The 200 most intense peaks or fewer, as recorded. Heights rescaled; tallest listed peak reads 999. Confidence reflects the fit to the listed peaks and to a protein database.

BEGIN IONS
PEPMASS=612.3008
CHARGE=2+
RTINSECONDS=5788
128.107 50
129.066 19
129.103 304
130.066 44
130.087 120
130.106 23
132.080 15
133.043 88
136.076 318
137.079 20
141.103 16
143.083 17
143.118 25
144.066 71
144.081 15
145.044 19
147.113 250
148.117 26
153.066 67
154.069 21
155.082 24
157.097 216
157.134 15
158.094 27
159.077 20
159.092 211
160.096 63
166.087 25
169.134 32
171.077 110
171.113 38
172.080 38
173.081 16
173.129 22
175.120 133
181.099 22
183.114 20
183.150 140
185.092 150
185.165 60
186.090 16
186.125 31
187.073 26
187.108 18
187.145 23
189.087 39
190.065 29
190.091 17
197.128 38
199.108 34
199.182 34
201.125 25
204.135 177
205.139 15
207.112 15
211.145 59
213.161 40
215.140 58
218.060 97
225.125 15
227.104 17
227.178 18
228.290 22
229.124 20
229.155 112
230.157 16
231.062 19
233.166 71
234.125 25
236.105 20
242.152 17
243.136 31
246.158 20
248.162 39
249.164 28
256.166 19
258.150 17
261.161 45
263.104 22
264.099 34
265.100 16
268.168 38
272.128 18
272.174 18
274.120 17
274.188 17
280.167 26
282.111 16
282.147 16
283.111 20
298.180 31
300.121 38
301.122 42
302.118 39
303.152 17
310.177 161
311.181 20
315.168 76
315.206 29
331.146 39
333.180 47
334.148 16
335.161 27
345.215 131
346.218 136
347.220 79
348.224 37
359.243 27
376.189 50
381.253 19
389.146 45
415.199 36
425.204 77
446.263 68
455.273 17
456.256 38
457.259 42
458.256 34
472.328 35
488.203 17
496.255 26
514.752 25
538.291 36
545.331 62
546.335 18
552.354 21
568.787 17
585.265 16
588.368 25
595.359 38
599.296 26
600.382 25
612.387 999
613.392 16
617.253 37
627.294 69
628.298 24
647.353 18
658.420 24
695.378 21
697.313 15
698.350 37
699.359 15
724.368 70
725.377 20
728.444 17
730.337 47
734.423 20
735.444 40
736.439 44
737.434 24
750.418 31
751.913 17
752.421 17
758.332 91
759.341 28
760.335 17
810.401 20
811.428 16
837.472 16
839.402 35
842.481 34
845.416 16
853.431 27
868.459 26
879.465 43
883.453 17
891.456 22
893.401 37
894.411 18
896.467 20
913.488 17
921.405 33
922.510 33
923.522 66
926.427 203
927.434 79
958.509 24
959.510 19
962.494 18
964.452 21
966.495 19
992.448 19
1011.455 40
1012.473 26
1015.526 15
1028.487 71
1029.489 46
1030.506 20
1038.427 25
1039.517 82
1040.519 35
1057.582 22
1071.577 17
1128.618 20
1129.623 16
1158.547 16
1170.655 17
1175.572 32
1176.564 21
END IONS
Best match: SPISDWLDYK [near certain, 99%]
Modifications: none; Monoisotopic mass: 1222.5870 Da; Explained intensity: 28%
Marked peaks:
Imm-Y	136.076
y1-H2O	129.103
y1	147.113
a2	157.097
Imm-W	159.092
y7	926.427
y2	310.177
b2	185.092
y1-NH3	130.087
y8	1039.517
y7 isotope	927.434
y3	425.204
y5	724.368
Imm-W isotope	160.096
int SDW	389.146
y4	538.291
int DWL	415.199
y8 isotope	1040.519
y6	839.402
b3	298.180
y1 isotope	148.117
b3-H2O	280.167
y1-H2O isotope	130.106
Imm-Y isotope	137.079
y5 isotope	725.377
y2 isotope	311.181
y9++	568.787

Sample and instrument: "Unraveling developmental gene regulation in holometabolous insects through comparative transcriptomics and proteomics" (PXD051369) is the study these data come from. Source species: Bombyx mori. Digestion protease: trypsin. Mass spectrometer: Orbitrap Exploris 480. Fragmentation method: HCD.